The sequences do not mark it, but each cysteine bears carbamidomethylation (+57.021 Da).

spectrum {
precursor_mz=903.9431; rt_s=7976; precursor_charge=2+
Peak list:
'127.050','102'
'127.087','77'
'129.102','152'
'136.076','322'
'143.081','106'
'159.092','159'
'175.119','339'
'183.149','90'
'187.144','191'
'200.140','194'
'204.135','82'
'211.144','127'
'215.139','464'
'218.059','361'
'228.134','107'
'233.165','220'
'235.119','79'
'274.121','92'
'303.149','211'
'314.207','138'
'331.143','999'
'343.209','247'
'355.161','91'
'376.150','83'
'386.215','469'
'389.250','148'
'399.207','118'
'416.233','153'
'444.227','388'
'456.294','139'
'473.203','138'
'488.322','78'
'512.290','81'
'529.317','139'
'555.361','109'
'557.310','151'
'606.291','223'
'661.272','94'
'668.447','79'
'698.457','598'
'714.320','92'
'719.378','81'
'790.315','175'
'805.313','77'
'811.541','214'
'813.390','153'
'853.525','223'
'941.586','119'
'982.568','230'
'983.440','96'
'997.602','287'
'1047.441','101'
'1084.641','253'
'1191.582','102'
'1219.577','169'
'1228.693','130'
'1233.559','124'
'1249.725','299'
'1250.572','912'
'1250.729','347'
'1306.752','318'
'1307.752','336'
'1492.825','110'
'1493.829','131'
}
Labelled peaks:
  204.135 y2 +GK
  606.291 y5 +CLE
  719.378 y6 +I
  1250.572 y11
  218.059 b2 +CG
  331.143 b3 +I
  444.227 b4 +L
  557.310 b5 +L
  129.102 y1-18
  303.149 a3
  416.233 a4
  529.317 a5
Peptide: CGILLPGDDFICLEGK
Assignment confidence: strong
Runners-up: none close
Formula: C79H127N19O25S2 | Error: +1.4 ppm | Share of listed intensity explained: 29% | Protein match: Calcium-transporting ATPase (atp2b1a, A0A8C4IC83) | Location: 723-738 | Neutral mass: 1805.872 Da | Stretches of unproven order: C1-G2, P6-F10, C12-E14, G15-K16

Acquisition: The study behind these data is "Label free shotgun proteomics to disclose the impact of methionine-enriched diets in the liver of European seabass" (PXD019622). Biological source: Dicentrarchus labrax. Sample conditions: material: liver; time: 85 days of feeding. The protease used was trypsin. What were the spectra measured on? Q Exactive.